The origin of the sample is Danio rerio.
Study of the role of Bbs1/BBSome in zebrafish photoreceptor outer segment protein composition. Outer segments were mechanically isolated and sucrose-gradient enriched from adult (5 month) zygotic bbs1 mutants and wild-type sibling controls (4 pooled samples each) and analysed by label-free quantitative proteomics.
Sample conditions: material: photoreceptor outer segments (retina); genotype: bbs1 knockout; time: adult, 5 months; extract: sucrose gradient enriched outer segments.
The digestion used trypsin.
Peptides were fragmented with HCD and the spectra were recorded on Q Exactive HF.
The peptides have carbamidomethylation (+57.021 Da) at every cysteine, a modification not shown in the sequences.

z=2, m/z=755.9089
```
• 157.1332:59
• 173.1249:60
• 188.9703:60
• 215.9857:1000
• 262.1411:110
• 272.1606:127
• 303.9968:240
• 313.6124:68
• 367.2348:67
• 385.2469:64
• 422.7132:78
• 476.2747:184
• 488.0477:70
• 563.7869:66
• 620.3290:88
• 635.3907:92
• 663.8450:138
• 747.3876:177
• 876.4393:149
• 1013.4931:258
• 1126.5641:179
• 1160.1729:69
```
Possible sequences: {"LASLLHEGVDTLDK": "confident, 99%"}
PTMs: none | Chemical formula: C66H111N17O23 | Theoretical neutral mass: 1509.8039 Da | Bonds covered: 8 of 13 | Source protein: Long-chain-fatty-acid--CoA ligase 3b isoform X1 (acsl3b, A0AC58GXG5)
Identified fragments: y2 262.14, y4 476.27, y7 747.39, y8 876.44, y9 1013.49, y10 1126.56, y10++ 563.79, y11++ 620.33, y12++ 663.85, b3 272.16, b4 385.25, b6 635.39, b4-H2O 367.23, a2 157.13